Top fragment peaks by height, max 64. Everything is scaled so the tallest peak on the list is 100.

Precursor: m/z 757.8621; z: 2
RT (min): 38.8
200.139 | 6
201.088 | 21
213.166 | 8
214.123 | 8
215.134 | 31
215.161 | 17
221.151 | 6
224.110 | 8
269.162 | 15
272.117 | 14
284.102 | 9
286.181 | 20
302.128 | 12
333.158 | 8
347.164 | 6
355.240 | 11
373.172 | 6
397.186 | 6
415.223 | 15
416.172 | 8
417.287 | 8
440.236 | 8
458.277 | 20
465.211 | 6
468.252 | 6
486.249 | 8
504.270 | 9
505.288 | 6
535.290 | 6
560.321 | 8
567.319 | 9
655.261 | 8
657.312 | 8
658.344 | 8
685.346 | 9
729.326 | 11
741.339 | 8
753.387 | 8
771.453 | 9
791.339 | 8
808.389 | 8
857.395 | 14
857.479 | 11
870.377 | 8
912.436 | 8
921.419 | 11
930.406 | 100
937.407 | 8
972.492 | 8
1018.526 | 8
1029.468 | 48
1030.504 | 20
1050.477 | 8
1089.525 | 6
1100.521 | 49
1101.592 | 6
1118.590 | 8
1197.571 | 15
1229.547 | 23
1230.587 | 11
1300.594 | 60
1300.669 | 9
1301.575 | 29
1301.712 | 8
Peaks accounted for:
| m/z | ion |
|---|---|
| 201.088 | internal AE |
| 215.134 | b2+ |
| 286.181 | b3+ |
| 415.223 | b4+ |
| 468.252 | b5-H2O+ |
| 486.249 | b5+ |
| 567.319 | b6-H2O+ |
| 741.339 | y5-NH3+ |
| 912.436 | y7-H2O+ |
| 930.406 | y7+ |
| 1029.468 | y8+ |
| 1100.521 | y9+ |
| 1229.547 | y10+ |
| 1300.594 | y11+ |
Possible peptides:
#1 TIAEAVGDWYFSR, 0.90
Chemical formula: C70H99N17O21
Explained intensity: 46%
Backbone bonds with an ion: 5 of 12
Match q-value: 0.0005
Source protein: Pectin acetylesterase (COLO4_14333, A0A1R3JSI2)
Residues: 309-321
Measured neutral mass: 1513.710 Da
Order not shown by the fragments: T1-I2, G7-R13

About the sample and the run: Material from Corchorus olitorius was analysed. Sample details: strain: O-4; material: seedling. Enzymatic digestion was performed using trypsin. Measured on TripleTOF 6600.